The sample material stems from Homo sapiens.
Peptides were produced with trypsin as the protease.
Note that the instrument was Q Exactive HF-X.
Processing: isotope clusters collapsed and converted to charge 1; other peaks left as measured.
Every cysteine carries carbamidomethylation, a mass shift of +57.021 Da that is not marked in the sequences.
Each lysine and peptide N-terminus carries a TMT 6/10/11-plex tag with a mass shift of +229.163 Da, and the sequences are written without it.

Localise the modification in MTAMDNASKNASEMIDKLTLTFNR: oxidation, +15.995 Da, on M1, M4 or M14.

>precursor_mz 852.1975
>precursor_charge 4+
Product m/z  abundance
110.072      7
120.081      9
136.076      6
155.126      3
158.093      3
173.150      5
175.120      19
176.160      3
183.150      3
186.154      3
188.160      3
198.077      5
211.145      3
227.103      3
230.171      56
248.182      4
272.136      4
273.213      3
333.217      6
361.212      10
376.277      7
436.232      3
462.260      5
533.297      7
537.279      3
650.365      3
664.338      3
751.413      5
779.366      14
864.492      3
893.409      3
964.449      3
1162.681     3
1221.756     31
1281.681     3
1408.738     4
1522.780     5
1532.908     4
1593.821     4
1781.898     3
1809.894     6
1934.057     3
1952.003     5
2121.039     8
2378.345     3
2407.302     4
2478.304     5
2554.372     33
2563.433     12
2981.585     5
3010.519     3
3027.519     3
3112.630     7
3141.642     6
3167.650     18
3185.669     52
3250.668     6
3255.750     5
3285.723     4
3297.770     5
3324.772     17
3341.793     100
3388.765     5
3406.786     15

Modified at M14: MTAMDNASKNASEM(ox)IDKLTLTFNR. M14 fits b5 at 779.366, b10 at 1522.780 and b13 at 1809.894; the alternative, M4, fails to. The ions b1 at 361.212, b3 at 533.297 and b5 at 779.366 fit M14 and not M1.

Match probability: 99%
Annotation:
230.171 tag ion
1221.756 y8
175.120 y1
779.366 b5
2563.433 y19-CH4SO
361.212 b1
120.081 Imm-F
2121.039 b16-CH4SO
533.297 b3
1809.894 b13
333.217 a1
462.260 b2
2981.585 y23-CH4SO
2478.304 b17-CH4SO
751.413 y6
1522.780 b10
1593.821 b11
1408.738 b9
1532.908 y11-CH4SO
272.136 y2-NH3
1781.898 a13
158.093 y1-NH3
664.338 b4
1934.057 y15-CH4SO
893.409 b6
537.279 y4
864.492 y7
436.232 y3
650.365 y5
964.449 b7
2378.345 y17-CH4SO